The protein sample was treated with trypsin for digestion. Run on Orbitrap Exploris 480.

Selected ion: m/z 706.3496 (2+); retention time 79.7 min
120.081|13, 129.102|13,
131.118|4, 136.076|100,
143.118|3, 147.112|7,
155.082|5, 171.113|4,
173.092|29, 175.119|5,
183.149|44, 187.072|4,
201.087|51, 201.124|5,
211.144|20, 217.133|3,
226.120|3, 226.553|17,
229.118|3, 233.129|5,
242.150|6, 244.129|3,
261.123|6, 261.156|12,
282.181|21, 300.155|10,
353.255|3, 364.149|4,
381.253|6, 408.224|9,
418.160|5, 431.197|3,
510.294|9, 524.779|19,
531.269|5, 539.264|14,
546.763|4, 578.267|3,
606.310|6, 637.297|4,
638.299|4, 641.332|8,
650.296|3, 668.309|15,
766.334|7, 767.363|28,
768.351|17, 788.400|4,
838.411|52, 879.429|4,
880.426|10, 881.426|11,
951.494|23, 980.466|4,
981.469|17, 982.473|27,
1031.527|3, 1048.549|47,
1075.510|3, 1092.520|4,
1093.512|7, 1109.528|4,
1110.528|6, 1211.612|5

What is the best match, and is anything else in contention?
AEYPIAVEMFNK
ID confidence: 0.99

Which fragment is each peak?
[(136.076, "imm(Y)"), (838.411, "y7"), (201.087, "b2"), (1048.549, "y9"), (183.149, "PI-CO internal"), (173.092, "a2"), (951.494, "y8"), (282.181, "PIA internal"), (211.144, "PI internal"), (524.779, "y9++"), (668.309, "y5"), (539.264, "y4"), (129.102, "y1-H2O"), (120.081, "imm(F)"), (261.156, "y2"), (300.155, "AVE internal"), (510.294, "PIAVE internal"), (408.224, "y3"), (641.332, "PIAVEM internal"), (147.112, "y1"), (261.123, "YP internal"), (606.310, "y10++"), (1211.612, "y10"), (233.129, "YP-CO internal"), (201.124, "VE-CO internal"), (364.149, "b3"), (171.113, "AV internal"), (650.296, "y5-H2O"), (1031.527, "y9-NH3"), (143.118, "AV-CO internal"), (229.118, "VE internal"), (244.129, "y2-NH3"), (431.197, "AVEM internal")]

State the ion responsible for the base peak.
The identity of the m/z 136.076 peak is imm(Y): the immonium ion of tyrosine.

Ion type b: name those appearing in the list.
b2 and b3.

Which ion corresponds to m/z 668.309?
That's y5 at m/z 668.309, in other words the last 5 residues (EMFNK), charge 1+.

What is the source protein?
4Fe-4S dicluster domain-containing protein (CBS1_01715, A0ABX5QUE9), residues 265 to 276.